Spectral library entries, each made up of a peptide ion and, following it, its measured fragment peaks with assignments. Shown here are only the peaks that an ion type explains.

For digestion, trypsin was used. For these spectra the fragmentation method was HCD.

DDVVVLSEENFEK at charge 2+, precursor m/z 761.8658
120.08 100 immonium F
129.10 92 y1-H2O
130.09 33 y1-NH3
147.11 33 y1
203.07 21 a2
231.06 57 b2
258.14 15 y2-H2O
276.16 10 y2
302.13 26 a3
330.13 100 b3
423.23 11 y3
429.20 28 b4
537.27 16 y4
995.46 12 y8
How sure: 99%

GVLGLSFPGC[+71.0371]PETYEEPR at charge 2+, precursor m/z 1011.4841
143.12 10 internal LG-CO
155.08 7 internal PG
157.10 10 b2
158.09 6 y1-NH3
171.11 16 internal LG
175.12 22 y1
183.11 4 internal LS-H2O
199.11 4 internal PE-CO
201.12 6 internal LS
227.10 8 internal PE
240.13 11 internal GLS-H2O
255.15 12 y2-NH3
258.15 8 internal GLS
270.18 9 b3
272.17 100 y2
284.19 5 internal LGL
299.21 13 a4
327.20 16 b4
329.13 24 internal PGC[+71.0371]
401.21 12 y3
620.25 5 internal PETYE
693.32 6 y5
749.30 7 internal PETYEE
794.37 15 y6
1020.46 42 y8
1194.51 5 y9
1251.53 14 y10
1331.57 5 y11-NH3
1348.58 100 y11
1495.65 13 y12
1582.68 22 y13
How sure: 90%